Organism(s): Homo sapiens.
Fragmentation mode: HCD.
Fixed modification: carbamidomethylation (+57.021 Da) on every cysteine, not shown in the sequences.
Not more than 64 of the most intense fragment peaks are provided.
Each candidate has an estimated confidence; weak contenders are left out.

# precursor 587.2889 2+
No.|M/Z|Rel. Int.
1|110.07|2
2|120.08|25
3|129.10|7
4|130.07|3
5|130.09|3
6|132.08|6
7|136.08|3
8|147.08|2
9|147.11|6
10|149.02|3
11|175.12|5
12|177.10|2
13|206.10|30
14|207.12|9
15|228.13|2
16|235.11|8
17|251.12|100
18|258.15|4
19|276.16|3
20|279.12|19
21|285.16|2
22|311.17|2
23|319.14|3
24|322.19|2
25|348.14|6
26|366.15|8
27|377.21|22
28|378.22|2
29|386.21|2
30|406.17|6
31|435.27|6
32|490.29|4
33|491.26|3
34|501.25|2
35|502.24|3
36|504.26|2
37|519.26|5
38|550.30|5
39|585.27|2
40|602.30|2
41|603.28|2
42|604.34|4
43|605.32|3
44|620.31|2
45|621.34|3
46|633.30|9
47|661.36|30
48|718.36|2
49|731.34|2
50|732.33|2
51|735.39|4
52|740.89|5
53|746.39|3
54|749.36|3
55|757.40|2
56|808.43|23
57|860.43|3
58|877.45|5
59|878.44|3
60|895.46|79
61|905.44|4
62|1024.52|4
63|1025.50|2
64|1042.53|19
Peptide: MFSFGNITEK (99%)
Formula: C53H80N12O16S
Theoretical neutral mass: 1172.5536 Da
Intensity explained: 74%
Protein match: tRNA wybutosine-synthesizing protein 2 homolog (TRMT12, Q53H54)
Residues: 216-225
Residues the ladder does not order: none
Peak identities: a2 (251.12), y8 (895.46), y6 (661.36), immonium F (120.08), y7 (808.43), y3 (377.21), b2 (279.12), y9 (1042.53), internal-FS-CO (207.12), b3 (366.15), internal-FS (235.11), y1-H2O (129.10), internal-SFGN (406.17), y1 (147.11), b3-H2O (348.14), y8-H2O (877.45), y4 (490.29), y9-H2O (1024.52), y5 (604.34), y2-H2O (258.15), y8-NH3 (878.44), y2 (276.16), internal-FGN (319.14), y1-NH3 (130.09), y9-NH3 (1025.50), internal-GNIT (386.21), internal-GNI (285.16)